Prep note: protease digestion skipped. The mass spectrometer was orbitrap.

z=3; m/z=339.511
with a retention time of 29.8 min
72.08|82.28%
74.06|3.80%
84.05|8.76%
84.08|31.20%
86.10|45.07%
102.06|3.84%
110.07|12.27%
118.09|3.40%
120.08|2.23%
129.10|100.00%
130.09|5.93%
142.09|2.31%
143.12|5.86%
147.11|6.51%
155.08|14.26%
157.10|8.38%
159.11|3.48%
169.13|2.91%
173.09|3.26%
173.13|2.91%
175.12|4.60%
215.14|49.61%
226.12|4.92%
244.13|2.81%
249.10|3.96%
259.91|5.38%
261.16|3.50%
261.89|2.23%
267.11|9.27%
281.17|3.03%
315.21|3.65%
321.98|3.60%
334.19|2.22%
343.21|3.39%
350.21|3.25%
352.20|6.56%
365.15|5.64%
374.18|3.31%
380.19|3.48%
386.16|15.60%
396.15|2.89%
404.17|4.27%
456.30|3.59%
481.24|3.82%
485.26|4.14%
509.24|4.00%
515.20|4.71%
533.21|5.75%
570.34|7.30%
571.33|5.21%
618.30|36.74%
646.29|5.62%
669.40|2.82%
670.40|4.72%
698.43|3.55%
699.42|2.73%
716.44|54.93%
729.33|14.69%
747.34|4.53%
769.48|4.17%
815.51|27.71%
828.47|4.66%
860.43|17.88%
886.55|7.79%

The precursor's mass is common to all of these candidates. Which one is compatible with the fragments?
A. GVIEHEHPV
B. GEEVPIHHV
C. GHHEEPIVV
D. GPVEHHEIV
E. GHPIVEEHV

Option A.

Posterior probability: 0.99
Peak identities: y1 = 118.09, y2 = 215.14, y3 = 352.20, y4 = 481.24, y5 = 618.30, y6 = 747.34, y6(2+) = 374.18, y7 = 860.43, b2 = 157.10, y3-H2O = 334.19, y6-H2O = 729.33, a2 = 129.10, int EH-H2O = 249.10, int EH = 267.11, int IEH = 380.19, int HEH-H2O = 386.16, int EHE = 396.15, int HEH = 404.17, int IEHE = 509.24, int EHEH = 533.21, imm V = 72.08, imm E-H2O = 84.05, imm L/I = 86.10, imm E = 102.06, imm H = 110.07